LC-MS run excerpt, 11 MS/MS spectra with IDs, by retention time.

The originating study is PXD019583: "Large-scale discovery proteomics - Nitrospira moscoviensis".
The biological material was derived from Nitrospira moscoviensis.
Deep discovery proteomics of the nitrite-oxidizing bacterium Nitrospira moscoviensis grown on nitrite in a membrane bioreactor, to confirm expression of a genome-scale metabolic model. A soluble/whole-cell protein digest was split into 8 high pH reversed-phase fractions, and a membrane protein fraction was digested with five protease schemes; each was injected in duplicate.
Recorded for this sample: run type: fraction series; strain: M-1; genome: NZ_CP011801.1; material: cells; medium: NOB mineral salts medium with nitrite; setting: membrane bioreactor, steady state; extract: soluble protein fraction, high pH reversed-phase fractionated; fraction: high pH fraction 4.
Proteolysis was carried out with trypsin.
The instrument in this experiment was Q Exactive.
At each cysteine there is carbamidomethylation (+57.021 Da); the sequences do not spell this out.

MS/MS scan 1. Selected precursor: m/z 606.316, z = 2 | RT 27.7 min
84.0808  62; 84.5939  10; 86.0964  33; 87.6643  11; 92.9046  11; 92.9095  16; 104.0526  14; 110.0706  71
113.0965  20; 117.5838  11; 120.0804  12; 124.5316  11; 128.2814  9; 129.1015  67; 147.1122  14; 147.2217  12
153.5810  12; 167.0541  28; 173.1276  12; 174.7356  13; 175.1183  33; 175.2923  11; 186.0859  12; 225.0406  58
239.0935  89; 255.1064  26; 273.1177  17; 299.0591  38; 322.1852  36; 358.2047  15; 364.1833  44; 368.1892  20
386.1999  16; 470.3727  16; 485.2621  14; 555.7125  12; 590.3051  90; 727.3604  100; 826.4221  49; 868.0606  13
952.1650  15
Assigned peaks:
ion	m/z
y1 +R	175.1183
y5	590.3051
y6 +H	727.3604
y6²⁺	364.1833
y7 +V	826.4221
b3 +GGA	186.0859
b4 +S	273.1177
b5 +L	386.1999
b6 +V	485.2621
b4-H2O	255.1064
b5-H2O	368.1892
a5	358.2047
Imm-L/I	86.0964
Imm-M	104.0526
Imm-H	110.0706
Proposed peptide: GGASLVHGVQMR
Chance of being right: 0.99
Molecular formula: C50H86N18O15S
Precursor neutral mass: 1210.617 Da

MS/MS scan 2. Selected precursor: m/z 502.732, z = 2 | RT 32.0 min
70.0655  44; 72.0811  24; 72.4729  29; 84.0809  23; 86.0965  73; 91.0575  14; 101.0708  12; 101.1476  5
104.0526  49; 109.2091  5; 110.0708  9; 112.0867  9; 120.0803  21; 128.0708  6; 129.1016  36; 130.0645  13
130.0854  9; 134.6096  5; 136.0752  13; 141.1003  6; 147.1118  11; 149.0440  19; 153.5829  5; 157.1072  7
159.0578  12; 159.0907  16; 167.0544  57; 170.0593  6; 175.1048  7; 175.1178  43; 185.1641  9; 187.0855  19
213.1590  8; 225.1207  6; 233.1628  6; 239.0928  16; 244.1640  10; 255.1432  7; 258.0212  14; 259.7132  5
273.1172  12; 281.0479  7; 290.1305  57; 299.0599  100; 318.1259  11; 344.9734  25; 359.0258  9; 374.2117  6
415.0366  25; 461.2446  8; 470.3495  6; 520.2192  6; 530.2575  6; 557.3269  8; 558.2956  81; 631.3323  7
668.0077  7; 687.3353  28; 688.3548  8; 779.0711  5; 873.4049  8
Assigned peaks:
ion	m/z
y1 +R	175.1178
y3 +AQ	374.2117
y4 +S	461.2446
y5 +P	558.2956
y6 +E	687.3353
y7 +W	873.4049
b2 +MW	318.1259
y1-H2O	157.1072
a2	290.1305
Imm-P	70.0655
Imm-Q	101.0708
Imm-M	104.0526
Imm-R-NH3	112.0867
Imm-W	159.0907
Proposed peptide: MWEPSAQR
Chance of being right: 0.99
Molecular formula: C43H65N13O13S
Precursor neutral mass: 1003.449 Da

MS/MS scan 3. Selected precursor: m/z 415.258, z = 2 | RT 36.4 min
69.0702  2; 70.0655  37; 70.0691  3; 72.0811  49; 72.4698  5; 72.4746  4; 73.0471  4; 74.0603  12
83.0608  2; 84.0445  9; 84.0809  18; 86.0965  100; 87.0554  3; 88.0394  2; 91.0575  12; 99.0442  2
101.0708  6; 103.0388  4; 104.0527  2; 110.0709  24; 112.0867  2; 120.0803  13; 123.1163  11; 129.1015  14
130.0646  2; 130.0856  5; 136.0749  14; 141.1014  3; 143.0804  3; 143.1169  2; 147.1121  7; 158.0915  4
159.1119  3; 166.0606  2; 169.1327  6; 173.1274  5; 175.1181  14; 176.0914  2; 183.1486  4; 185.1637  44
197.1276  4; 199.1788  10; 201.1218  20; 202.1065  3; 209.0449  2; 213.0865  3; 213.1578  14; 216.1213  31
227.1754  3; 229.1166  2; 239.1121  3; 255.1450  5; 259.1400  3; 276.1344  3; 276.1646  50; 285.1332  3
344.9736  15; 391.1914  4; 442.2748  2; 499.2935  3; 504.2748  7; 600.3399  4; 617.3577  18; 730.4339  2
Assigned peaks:
ion	m/z
y1 +R	175.1181
y2 +T	276.1646
y3 +D	391.1914
y4 +L	504.2748
y5 +I	617.3577
y6 +I	730.4339
b2 +VI	213.1578
y1-NH3	158.0915
y2-NH3	259.1400
a2	185.1637
int. II-CO	199.1788
int. LD-CO	201.1218
int. II	227.1754
int. LD	229.1166
Imm-V	72.0811
Imm-T	74.0603
Imm-L/I	86.0965
Imm-D	88.0394
Imm-R-NH3	112.0867
Proposed peptide: VIILDTR
Chance of being right: 0.99
Molecular formula: C37H68N10O11
Precursor neutral mass: 828.501 Da

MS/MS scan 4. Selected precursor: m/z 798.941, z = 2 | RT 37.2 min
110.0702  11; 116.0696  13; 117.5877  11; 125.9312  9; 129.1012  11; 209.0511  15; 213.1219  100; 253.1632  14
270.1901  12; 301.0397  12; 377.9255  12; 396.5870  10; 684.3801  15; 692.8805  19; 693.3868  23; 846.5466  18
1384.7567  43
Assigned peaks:
ion	m/z
y1 +P	116.0696
y2 +P	213.1219
b2 +IR	270.1901
b8	846.5466
b13	1384.7567
b13²⁺	692.8805
b2-NH3	253.1632
Imm-H	110.0702
b13²⁺ 13C	693.3868
Proposed peptide: IRPAPVLVHTQGDPP
Chance of being right: 0.90
Molecular formula: C72H117N21O20
Precursor neutral mass: 1595.867 Da

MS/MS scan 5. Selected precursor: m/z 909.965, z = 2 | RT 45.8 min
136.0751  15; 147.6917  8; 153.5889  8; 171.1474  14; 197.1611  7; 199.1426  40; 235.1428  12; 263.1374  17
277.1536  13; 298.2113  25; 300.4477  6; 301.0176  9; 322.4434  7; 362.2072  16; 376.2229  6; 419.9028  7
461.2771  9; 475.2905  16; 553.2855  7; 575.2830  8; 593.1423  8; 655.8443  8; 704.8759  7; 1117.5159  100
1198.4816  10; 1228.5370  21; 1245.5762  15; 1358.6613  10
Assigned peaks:
ion	m/z
y5	575.2830
y11	1117.5159
y12 +Q	1245.5762
y13 +L	1358.6613
b2 +VV	199.1426
b3 +V	298.2113
b4 +Y	461.2771
y12-NH3	1228.5370
a2	171.1474
int. VY-CO	235.1428
int. VY	263.1374
int. YL	277.1536
int. VVY	362.2072
int. VYL	376.2229
int. VVYL	475.2905
Imm-Y	136.0751
Proposed peptide: VVVYLQPTSGAEQTNGR
Chance of being right: 0.90
Molecular formula: C78H127N23O27
Precursor neutral mass: 1817.915 Da

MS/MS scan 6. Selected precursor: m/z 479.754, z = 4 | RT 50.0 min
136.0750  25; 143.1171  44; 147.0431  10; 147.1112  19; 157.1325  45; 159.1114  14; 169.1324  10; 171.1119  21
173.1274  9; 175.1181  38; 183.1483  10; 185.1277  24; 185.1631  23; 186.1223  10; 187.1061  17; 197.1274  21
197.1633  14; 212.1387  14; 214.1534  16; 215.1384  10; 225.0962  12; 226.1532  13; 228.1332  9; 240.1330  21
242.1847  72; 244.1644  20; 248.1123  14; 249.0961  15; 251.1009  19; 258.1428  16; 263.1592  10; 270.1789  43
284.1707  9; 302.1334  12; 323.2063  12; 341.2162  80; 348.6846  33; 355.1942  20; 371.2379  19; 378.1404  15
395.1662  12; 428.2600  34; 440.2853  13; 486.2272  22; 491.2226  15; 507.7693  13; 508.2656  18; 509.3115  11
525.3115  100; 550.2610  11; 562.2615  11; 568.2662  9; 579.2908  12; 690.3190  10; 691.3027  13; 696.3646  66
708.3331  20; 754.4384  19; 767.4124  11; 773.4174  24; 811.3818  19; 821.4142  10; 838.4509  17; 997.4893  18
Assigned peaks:
ion	m/z
y1 +R	175.1181
y3 +PV	371.2379
y3²⁺	186.1223
y4 +G	428.2600
y5 +P	525.3115
y5²⁺	263.1592
y7 +NQ	767.4124
y8 +A	838.4509
b3 +QHE	395.1662
b5 +LA	579.2908
b6 +E	708.3331
b7 +L	821.4142
y14-NH3²⁺	696.3646
b2-H2O	248.1123
b2-NH3	249.0961
b3-NH3	378.1404
b4-NH3	491.2226
b5-NH3	562.2615
b6-H2O	690.3190
b6-NH3	691.3027
int. GTV-H2O	240.1330
int. GTV	258.1428
Proposed peptide: QHELAELGTVANQPGPVR
Chance of being right: 0.99
Molecular formula: C82H134N26O27
Precursor neutral mass: 1914.987 Da

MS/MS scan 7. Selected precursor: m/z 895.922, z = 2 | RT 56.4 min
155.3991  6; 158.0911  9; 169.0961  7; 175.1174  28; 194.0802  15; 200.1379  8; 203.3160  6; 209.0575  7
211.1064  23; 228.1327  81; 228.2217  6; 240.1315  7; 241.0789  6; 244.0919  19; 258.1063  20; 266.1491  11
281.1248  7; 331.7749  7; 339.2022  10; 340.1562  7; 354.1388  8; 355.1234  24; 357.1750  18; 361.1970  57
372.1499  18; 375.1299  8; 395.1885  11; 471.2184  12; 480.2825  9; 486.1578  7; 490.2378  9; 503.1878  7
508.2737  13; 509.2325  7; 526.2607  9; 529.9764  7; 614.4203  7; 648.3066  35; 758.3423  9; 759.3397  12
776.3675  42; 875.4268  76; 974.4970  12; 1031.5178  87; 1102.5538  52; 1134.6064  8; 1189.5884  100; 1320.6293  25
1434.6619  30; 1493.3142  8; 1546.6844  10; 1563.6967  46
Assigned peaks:
ion	m/z
y1 +R	175.1174
y2 +W	361.1970
y3 +E	490.2378
y5 +GT	648.3066
y6 +Q	776.3675
y7 +V	875.4268
y8 +V	974.4970
y9 +G	1031.5178
y10 +A	1102.5538
y11 +S	1189.5884
y12 +M	1320.6293
y13 +N	1434.6619
y14 +E	1563.6967
b2 +VQ	228.1327
b3 +E	357.1750
b4 +N	471.2184
y1-NH3	158.0911
y6-H2O	758.3423
y6-NH3	759.3397
y14-NH3	1546.6844
b2-NH3	211.1064
a2	200.1379
int. EN	244.0919
int. QE	258.1063
int. QEN-H2O	354.1388
int. QEN	372.1499
int. ENM	375.1299
int. QENM	503.1878
Proposed peptide: VQENMSAGVVQGTEWR
Chance of being right: 0.99
Molecular formula: C75H119N23O26S
Precursor neutral mass: 1789.829 Da

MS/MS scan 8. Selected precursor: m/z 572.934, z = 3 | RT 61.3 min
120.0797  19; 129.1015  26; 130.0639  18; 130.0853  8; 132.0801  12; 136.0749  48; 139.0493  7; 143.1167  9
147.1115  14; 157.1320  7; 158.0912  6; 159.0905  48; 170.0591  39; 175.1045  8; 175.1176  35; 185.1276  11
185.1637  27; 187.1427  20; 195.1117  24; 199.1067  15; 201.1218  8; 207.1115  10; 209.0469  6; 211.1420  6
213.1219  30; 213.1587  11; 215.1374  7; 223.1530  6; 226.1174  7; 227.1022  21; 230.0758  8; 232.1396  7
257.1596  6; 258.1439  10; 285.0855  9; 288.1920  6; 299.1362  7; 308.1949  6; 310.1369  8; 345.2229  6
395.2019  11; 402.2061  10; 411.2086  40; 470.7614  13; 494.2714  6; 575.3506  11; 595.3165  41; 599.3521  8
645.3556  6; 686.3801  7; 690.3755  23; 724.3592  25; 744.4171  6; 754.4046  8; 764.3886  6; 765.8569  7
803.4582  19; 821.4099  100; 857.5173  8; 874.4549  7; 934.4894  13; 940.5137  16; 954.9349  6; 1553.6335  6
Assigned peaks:
ion	m/z
y1 +R	175.1176
y5	575.3506
y6 +D	690.3755
y7 +L	803.4582
y8 +H	940.5137
y8²⁺	470.7614
y13²⁺	765.8569
y1-NH3	158.0912
Imm-W	159.0905
Proposed peptide: WDNETMHLDSVTIR
Chance of being right: 0.90
Molecular formula: C73H113N21O25S
Precursor neutral mass: 1715.780 Da

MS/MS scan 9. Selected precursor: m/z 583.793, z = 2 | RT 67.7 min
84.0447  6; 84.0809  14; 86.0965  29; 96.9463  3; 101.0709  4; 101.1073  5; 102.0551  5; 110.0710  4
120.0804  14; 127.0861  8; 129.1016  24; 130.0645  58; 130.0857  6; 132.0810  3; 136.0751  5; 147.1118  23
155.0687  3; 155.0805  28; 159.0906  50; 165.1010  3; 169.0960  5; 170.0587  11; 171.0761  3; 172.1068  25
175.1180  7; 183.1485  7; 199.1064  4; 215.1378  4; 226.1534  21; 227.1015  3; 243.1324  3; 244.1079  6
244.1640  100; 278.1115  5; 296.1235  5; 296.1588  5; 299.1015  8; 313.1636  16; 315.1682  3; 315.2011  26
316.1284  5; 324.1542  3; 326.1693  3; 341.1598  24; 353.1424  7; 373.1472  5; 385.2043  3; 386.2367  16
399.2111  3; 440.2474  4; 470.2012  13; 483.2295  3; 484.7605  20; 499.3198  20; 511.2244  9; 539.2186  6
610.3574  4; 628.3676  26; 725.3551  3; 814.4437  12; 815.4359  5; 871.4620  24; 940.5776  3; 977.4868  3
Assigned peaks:
ion	m/z
y1 +K	147.1118
y2 +P	244.1640
y3 +A	315.2011
y4 +A	386.2367
y5 +L	499.3198
y6 +E	628.3676
y7 +W	814.4437
y8 +G	871.4620
y9²⁺ +P	484.7605
b3 +(pyro)-QSP	296.1235
b4 +G	353.1424
b5 +W	539.2186
y1-H2O	129.1016
y1-NH3	130.0857
y2-H2O	226.1534
y6-H2O	610.3574
y7-NH3²⁺	399.2111
b3-H2O	278.1115
a1	84.0447
a2	171.0761
a5	511.2244
int. PG-CO	127.0861
int. PG	155.0805
int. AP	169.0960
int. EL-CO	215.1378
int. EL	243.1324
int. GW	244.1079
int. WE	316.1284
int. PGW	341.1598
int. GWE	373.1472
int. ELAA	385.2043
int. PGWE	470.2012
Imm-K-NH3	84.0809
Imm-L/I	86.0965
Imm-Q	101.0709
Imm-K	101.1073
Imm-E	102.0551
Imm-W	159.0906
Proposed peptide: (pyro)-QSPGWELAAPK
Chance of being right: 0.99
Molecular formula: C54H79N13O16
Precursor neutral mass: 1165.571 Da

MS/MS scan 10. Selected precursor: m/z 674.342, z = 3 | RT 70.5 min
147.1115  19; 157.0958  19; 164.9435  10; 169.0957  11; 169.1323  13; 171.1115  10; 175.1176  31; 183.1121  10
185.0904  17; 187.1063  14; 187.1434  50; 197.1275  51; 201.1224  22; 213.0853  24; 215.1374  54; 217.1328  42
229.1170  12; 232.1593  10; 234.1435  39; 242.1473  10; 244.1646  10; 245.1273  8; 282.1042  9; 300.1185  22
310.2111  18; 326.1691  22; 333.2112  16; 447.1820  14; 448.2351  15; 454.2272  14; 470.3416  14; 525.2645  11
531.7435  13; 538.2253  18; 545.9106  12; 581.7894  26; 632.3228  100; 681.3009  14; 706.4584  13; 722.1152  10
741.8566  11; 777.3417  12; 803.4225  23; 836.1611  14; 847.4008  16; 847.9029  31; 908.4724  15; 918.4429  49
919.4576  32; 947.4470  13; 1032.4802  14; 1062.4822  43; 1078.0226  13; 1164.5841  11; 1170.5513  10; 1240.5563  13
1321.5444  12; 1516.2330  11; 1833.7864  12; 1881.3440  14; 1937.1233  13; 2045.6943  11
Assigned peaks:
ion	m/z
y1 +K	147.1115
y2 +S	234.1435
y3 +V	333.2112
y4 +D	448.2351
y6 +PS	632.3228
y10	1032.4802
y12 +AH	1240.5563
y16²⁺	847.4008
b2 +LT	215.1374
b2-H2O	197.1275
b3-H2O	310.2111
a2	187.1434
int. DPS-H2O	282.1042
int. DPS	300.1185
int. IPD	326.1691
int. PDLQ	454.2272
int. PDLQA	525.2645
y16²⁺ 13C	847.9029
Proposed peptide: LTIPDLQAHDGLDPSDVSK
Chance of being right: 0.99
Molecular formula: C87H141N23O32
Precursor neutral mass: 2020.004 Da

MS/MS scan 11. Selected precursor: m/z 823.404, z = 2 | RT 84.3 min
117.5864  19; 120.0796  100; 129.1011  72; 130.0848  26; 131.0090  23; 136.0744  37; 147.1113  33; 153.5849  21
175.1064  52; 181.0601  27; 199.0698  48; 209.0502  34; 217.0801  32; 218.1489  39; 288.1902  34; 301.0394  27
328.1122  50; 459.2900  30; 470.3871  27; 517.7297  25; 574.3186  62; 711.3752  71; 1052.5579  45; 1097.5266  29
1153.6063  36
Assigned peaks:
ion	m/z
y1 +K	147.1113
y2 +A	218.1489
y4 +IQ	459.2900
y5 +D	574.3186
y6 +H	711.3752
y9 +DLL	1052.5579
y10 +T	1153.6063
b2 +ES	217.0801
y1-H2O	129.1011
y1-NH3	130.0848
b2-H2O	199.0698
b3-H2O	328.1122
Imm-F	120.0796
Proposed peptide: ESEFTDLLHDIQAK
Chance of being right: 0.99
Molecular formula: C72H112N18O26
Precursor neutral mass: 1644.793 Da